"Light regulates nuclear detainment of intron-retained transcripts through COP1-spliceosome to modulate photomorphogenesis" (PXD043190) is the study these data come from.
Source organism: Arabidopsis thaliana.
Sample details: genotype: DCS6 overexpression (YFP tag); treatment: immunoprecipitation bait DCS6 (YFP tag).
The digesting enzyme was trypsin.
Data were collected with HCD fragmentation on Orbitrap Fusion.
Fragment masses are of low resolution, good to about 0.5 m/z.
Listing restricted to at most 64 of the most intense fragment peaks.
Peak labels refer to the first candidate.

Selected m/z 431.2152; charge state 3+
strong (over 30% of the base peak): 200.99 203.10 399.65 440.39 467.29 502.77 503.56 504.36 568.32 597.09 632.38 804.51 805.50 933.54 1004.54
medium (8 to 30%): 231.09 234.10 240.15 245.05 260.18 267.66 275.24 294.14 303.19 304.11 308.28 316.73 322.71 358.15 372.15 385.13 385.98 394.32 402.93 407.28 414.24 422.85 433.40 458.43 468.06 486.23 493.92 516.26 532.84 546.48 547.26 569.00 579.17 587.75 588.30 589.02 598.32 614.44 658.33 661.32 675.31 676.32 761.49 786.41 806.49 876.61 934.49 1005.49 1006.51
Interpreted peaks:
303.19  y2 +RK
546.48  y4 +DK
804.51  y6 +EE
402.93  y6^2
933.54  y7 +E
467.29  y7^2
1004.54  y8 +A
502.77  y8^2
568.32  y9^2 +M
597.09  y10^2 +G
486.23  b9-H2O^2
260.18  a3
934.49  y7 M+1
1005.49  y8 M+1
First choice: VGMAEEEDKRK (0.99)
Mods: none
Molecular formula: C52H90N16O20S
Theoretical neutral mass: 1290.6238 Da
Mass error: -0.0 ppm
Share of listed intensity explained: 32%
Bonds covered: 7 of 10
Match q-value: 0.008
Observed mass: 1290.624 Da
Residues the ladder does not order: D8-K9, R10-K11